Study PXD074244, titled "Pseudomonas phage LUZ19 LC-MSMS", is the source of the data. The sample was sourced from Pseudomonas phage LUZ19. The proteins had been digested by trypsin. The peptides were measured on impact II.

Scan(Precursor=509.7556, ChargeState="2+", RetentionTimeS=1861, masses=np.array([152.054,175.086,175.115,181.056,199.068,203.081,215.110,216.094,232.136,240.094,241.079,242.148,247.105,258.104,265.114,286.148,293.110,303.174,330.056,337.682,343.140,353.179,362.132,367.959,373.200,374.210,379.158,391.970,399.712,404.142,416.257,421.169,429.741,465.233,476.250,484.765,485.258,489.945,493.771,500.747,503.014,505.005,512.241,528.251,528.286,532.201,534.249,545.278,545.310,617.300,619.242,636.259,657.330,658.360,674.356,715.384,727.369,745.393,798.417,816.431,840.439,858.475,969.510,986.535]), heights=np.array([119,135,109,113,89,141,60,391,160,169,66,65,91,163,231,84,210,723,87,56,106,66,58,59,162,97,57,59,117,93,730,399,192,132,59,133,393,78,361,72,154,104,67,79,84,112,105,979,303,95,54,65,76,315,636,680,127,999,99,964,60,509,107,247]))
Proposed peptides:
- AMTGLGNAQR, probability 0.99
Mods: none
Chemical formula: C40H71N15O14S
Theoretical neutral mass: 1017.5026 Da
Bond coverage: 7 of 9
From protein: Internal virion protein (gp36, A9J7C3)
Taxon: Pseudomonas phage
Observed mass: 1017.497 Da
Annotation:
175.115 → y1
303.174 → y2
374.210 → y3
545.278 → y5
658.360 → y6
715.384 → y7
816.431 → y8
203.081 → b2
286.148 → y2-NH3
528.251 → y5-NH3
798.417 → y8-H2O
399.712 → y8-H2O^2
465.233 → y9-H2O^2
343.140 → b4-H2O
175.086 → a2
500.747 → parent-H2O^2